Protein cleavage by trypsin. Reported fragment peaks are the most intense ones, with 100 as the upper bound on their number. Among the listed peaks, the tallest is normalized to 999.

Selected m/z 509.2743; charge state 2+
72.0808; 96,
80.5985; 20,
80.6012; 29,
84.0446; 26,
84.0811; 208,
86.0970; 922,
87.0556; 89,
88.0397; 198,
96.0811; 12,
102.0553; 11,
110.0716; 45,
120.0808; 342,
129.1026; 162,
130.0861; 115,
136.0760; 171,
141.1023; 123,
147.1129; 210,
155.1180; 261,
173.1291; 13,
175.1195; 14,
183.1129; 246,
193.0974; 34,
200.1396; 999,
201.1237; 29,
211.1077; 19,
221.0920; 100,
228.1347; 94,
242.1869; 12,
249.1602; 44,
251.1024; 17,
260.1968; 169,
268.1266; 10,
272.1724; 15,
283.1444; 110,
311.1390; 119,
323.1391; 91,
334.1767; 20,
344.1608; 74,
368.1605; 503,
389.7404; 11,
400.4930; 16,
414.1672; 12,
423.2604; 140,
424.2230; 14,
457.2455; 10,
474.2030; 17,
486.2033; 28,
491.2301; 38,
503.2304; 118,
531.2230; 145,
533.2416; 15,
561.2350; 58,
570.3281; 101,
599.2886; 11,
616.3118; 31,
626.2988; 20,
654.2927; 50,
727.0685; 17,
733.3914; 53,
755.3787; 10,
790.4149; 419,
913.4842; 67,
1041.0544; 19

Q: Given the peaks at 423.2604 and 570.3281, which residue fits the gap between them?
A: The peaks are 147.0677 apart, matching phenylalanine (F) with residue mass 147.0684.

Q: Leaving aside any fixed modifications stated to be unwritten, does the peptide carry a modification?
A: Modifications to report: none.

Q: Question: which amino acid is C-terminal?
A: Lysine, i.e. K.

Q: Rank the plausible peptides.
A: NIGYFYIK
Confidence: confident
Competing matches: n/a

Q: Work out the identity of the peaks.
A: y1+ at 147.1129, y2+ at 260.1968, y3+ at 423.2604, y4+ at 570.3281, y5+ at 733.3914, y6+ at 790.4149, b2+ at 228.1347, y1-H2O+ at 129.1026, y1-NH3+ at 130.0861, y2-H2O+ at 242.1869, b2-NH3+ at 211.1077, b3-NH3+ at 268.1266, a1+ at 87.0556, a2+ at 200.1396, internal GY-CO at 193.0974, internal GY at 221.0920, internal YF-CO at 283.1444, internal YF at 311.1390, internal IGY at 334.1767, internal GYF at 368.1605, internal FYI at 424.2230, internal YFY at 474.2030, internal GYFY at 531.2230, immonium K-NH3 at 84.0811, immonium L/I at 86.0970, immonium F at 120.0808, immonium Y at 136.0760